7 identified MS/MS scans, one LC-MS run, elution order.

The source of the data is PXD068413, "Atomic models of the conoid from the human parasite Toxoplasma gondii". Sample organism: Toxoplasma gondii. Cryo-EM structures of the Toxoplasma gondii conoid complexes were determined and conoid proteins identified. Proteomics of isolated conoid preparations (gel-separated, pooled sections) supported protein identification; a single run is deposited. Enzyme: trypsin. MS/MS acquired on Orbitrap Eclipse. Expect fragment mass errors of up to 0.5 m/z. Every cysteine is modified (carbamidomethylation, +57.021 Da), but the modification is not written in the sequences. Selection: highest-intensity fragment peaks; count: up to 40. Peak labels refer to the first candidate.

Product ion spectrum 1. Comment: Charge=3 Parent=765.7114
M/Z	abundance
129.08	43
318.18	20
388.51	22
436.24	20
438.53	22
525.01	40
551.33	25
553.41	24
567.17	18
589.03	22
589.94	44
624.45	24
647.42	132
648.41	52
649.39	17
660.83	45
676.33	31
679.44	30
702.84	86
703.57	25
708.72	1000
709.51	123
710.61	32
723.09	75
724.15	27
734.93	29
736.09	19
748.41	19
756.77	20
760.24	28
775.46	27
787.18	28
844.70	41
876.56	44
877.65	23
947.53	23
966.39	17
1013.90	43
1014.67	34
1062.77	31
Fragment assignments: 647.42 y6+ | 775.46 y7+ | 388.51 y7++ | 876.56 y8+ | 947.53 y9+ | 723.09 y15++ | 787.18 y17++ | 844.70 y18++ | 1013.90 y21++ | 708.72 y22+++ | 702.84 y22-H2O+++ or y22-NH3+++ | 648.41 y6+ iso1 | 877.65 y8+ iso1
Possible sequences:
#1 ATPPLQDGAPTNGGAATKPSCGAR (90%)
Molecular formula: C94H155N31O34S; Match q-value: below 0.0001; Species: Toxoplasma gondii

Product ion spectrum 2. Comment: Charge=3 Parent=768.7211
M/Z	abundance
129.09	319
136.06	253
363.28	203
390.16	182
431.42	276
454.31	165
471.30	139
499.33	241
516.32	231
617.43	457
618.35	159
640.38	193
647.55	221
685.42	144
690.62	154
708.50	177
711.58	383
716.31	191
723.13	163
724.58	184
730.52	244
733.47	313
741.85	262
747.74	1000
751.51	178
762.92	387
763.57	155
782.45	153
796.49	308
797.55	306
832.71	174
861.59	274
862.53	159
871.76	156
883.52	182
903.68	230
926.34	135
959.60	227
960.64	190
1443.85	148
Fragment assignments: 454.31 y3+ | 640.38 y5+ | 782.45 y7+ | 883.52 y8+ | 1443.85 y13+ | 903.68 y16++ | 499.33 b5+ | 733.47 b7+ | 861.59 b8+ | 431.42 b8++ | 647.55 b12++ | 711.58 b13++ | 926.34 b18++ | 129.09 b3++ or y1-H2O+ | 762.92 p-H2O+++ | 862.53 b8+ iso1
Possible sequences:
#1 KGAELPHKPSFTQTAASVCM[Oxidation]K (99%)
Molecular formula: C99H162N28O31S2; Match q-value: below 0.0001; Species: Toxoplasma gondii

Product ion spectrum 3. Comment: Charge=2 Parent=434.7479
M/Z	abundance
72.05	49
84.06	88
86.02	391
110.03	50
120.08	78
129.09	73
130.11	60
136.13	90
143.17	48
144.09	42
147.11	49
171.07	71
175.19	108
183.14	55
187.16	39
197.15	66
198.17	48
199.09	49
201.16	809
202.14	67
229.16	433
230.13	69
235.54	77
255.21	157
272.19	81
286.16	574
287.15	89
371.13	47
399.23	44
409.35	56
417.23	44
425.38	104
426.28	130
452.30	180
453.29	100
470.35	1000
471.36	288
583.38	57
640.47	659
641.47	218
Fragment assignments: 175.19 y1+ | 272.19 y2+ | 470.35 y4+ | 583.38 y5+ | 640.47 y6+ | 229.16 b2+ | 286.16 b3+ | 399.23 b4+ | 255.21 y2-NH3+ | 452.30 y4-H2O+ | 201.16 a2+ | 86.02 immonium L/I | 471.36 y4+ iso1 | 641.47 y6+ iso1
Possible sequences:
#1 DLGLPTPR (99%)
Molecular formula: C38H65N11O12; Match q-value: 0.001; Species: Toxoplasma gondii

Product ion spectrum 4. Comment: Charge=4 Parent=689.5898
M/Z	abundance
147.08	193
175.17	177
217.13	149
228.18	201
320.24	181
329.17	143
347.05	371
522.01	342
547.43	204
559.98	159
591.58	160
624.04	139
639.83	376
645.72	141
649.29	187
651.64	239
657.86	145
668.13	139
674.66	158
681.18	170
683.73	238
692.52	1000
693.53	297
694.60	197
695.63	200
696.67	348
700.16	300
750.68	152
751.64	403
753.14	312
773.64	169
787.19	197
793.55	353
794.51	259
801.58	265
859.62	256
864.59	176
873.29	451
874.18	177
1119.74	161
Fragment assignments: 692.52 y6+ | 793.55 y7+ | 864.59 y8+ | 175.17 b2+ | 347.05 b4+ | 751.64 b16++ | 787.19 b17++ | 873.29 b19++ | 228.18 b3-H2O+ | 329.17 b4-H2O+ | 147.08 y1+ or a2+ | 693.53 y6+ iso1
Possible sequences:
#1 SSATPGAHTLHGGVDLAGDM[Oxidation]ATPTALYK (90%)
Molecular formula: C118H187N33O41S; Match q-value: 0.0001; Species: Toxoplasma gondii

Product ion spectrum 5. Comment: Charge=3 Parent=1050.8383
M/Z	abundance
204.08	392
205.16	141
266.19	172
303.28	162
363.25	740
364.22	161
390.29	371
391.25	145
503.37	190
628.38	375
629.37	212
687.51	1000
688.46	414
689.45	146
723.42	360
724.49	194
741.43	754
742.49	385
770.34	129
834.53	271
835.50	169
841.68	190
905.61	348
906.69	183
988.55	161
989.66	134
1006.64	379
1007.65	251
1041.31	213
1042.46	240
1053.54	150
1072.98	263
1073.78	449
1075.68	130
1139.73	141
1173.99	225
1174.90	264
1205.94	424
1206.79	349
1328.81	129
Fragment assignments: 204.08 y2+ | 303.28 y3+ | 390.29 y4+ | 503.37 y5+ | 687.51 y7+ | 834.53 y8+ | 905.61 y9+ | 1139.73 y11+ | 1072.98 y22++ | 1205.94 y25++ | 741.43 b8+ | 723.42 b8-H2O+ | 988.55 b11-H2O+ | 1041.31 b23-H2O++ | 1075.68 a12+ | 1006.64 b22++ or b11+ | 688.46 y7+ iso1 | 724.49 b8-H2O+ iso1 | 742.49 b8+ iso1 | 835.50 y8+ iso1 | 906.69 y9+ iso1
Possible sequences:
#1 GFSSPPPAPPAPPSTSSSSSSTSFAM[Oxidation]PSLSVGK (90%)
Molecular formula: C137H212N34O49S; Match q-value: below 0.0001; Species: Toxoplasma gondii

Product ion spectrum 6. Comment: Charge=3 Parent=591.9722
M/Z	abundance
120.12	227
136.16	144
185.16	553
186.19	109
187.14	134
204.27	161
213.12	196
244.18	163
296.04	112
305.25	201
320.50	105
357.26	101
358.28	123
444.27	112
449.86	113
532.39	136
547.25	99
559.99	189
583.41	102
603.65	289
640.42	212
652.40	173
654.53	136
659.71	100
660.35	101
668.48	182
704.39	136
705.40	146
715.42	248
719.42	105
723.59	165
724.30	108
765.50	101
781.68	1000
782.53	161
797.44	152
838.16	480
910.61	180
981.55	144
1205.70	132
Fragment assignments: 204.27 y2+ | 305.25 y3+ | 668.48 y6+ | 797.44 y7+ | 910.61 y8+ | 981.55 y9+ | 559.99 y10++ | 1205.70 y11+ | 603.65 y11++ | 659.71 y12++ | 724.30 y13++ | 781.68 y14++ | 838.16 y15++ | 213.12 b2+ | 187.14 y2-NH3+ | 185.16 a2+ | 765.50 a7+ | 136.16 immonium Y
Possible sequences:
#1 VLDQLSHALEAYETGK (99%)
Molecular formula: C78H124N20O27; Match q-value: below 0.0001; Species: Toxoplasma gondii

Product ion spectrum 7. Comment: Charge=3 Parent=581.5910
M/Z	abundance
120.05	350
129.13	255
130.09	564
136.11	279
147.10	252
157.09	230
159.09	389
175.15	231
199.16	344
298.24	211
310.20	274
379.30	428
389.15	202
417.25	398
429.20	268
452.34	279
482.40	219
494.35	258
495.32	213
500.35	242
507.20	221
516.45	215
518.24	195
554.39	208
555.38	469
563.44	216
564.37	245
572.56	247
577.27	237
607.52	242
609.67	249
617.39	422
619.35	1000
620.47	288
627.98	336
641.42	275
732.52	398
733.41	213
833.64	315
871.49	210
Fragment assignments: 175.15 y1+ | 379.30 y3+ | 494.35 y4+ | 641.42 y5+ | 518.24 b4+ | 617.39 b5+ | 298.24 b2-H2O+ | 429.20 b3-H2O+ | 120.05 immonium F | 159.09 immonium W
Possible sequences:
#1 EWMAVAGQDNFDGFR (90%)
Molecular formula: C77H107N21O24S; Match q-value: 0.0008; Species: Toxoplasma gondii